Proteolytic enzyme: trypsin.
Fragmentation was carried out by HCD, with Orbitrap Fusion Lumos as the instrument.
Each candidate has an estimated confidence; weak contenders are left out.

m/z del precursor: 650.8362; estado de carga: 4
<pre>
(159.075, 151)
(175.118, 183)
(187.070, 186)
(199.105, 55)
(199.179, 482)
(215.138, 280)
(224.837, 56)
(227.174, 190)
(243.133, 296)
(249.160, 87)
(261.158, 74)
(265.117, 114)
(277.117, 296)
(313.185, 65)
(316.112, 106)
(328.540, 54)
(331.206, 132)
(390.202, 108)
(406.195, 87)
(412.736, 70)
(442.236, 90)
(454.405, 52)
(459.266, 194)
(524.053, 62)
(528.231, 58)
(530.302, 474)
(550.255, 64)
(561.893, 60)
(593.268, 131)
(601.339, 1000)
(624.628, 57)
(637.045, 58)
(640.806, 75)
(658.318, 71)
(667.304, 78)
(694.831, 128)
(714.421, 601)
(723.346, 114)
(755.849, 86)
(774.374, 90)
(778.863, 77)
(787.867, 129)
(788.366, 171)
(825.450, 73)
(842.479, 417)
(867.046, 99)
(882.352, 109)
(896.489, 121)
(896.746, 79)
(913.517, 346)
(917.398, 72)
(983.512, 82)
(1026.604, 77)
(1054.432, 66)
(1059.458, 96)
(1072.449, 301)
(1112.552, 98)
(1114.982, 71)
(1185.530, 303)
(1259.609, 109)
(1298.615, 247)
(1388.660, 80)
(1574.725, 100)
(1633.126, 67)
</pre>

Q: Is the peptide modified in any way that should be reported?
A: No, none.

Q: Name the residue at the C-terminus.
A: The residue is arginine (R).

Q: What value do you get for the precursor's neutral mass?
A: By the relation M = (m/z − 1.00728) × 4, M is 2599.316 Da.

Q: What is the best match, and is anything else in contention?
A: GEEVSRPSDDILFEIAQLAAQGVR
Est. probability: 99%
Runners-up: none close

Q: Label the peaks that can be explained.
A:
- y1, 175.12
- y3, 331.21
- y4, 459.27
- y5, 530.30
- y6, 601.34
- y7, 714.42
- y8, 842.48
- y9, 913.52
- y10, 1026.60
- b2, 187.07
- b3, 316.11
- b6, 658.32
- b10, 1072.45
- b11, 1185.53
- b11^2+, 593.27
- b12, 1298.62
- b13^2+, 723.35
- b14, 1574.73
- b14^2+, 787.87
- y4-17, 442.24
- y8-17, 825.45
- y9-17, 896.49
- b10-18, 1054.43
- b12-18^2+, 640.81
- b14-18^2+, 778.86
- a2, 159.08
- internal-IL-28, 199.18
- internal-EI-28, 215.14
- internal-IL, 227.17
- internal-EI, 243.13
- internal-LF, 261.16
- internal-FE, 277.12
- internal-IAQ, 313.19
- internal-LFE, 390.20
- internal-PSDDI, 528.23
- b14^2+ M+1, 788.37